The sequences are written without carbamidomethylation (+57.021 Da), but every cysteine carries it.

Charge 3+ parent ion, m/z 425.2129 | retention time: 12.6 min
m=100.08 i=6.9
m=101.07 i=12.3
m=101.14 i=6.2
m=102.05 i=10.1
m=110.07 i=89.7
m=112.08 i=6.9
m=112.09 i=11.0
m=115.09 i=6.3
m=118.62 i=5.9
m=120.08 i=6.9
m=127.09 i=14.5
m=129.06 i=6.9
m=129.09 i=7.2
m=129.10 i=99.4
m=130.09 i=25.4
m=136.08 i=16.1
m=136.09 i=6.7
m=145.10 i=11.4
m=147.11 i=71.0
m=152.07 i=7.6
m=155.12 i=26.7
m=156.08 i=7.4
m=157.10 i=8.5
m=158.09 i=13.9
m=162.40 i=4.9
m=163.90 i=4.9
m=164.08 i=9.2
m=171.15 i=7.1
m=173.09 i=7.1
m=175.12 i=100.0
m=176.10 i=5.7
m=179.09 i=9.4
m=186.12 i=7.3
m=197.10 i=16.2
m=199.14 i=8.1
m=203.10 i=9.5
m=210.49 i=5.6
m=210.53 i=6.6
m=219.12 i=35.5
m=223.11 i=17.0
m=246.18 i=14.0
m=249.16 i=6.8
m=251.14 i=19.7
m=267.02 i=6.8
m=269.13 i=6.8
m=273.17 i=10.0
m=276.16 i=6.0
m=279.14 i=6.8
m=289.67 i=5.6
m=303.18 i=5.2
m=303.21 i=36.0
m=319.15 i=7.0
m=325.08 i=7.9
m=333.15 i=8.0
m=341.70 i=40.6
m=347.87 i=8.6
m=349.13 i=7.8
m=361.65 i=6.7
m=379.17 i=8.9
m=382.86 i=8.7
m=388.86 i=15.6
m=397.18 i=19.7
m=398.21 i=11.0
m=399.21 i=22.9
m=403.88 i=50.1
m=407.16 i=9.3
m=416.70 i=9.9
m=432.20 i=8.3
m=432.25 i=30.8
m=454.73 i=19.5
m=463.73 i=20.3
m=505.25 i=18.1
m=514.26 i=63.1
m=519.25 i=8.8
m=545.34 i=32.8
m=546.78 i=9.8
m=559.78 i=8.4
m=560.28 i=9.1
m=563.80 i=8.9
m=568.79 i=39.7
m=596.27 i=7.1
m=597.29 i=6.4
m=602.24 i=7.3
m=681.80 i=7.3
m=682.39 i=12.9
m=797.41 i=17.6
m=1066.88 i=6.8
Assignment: M(ox)VTEDHLEKR - confident
Modifications: oxidation on M1
Theoretical neutral mass: 1272.6132 Da
Mass error: +2.8 ppm
Cleavages seen: 9 of 9
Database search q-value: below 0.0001
Measured neutral mass: 1272.617 Da
Residues the ladder does not order: none
Explained peaks:
ion	m/z
y1	175.12
Imm-H	110.07
y8++	514.26
precursor-CH4SO+++	403.88
y5++	341.70
y2	303.21
a2	219.12
y4	545.34
y3	432.25
y6++	399.21
y7++	463.73
y7-H2O++	454.73
y8-H2O++	505.25
y6	797.41
y1-NH3	158.09
y5	682.39
Imm-R-NH3	112.09
Imm-E	102.05
y4++	273.17
y9++	563.80

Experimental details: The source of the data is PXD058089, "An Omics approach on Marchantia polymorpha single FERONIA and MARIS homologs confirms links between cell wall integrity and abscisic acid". organism=Marchantia polymorpha. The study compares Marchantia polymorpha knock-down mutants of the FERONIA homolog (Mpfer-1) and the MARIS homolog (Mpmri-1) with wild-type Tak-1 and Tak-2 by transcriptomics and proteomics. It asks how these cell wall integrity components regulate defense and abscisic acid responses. Sample details: run type: fraction series; material: thallus with rhizoids; pooled conditions: Tak-1, Tak-2, Mpfer-1, Mpmri-1; extract: strong cation exchange fractionation; fraction: SCX fraction 8. Protein digestion was performed with trypsin. For these measurements the instrument was Q Exactive Plus and fragmentation was done by HCD.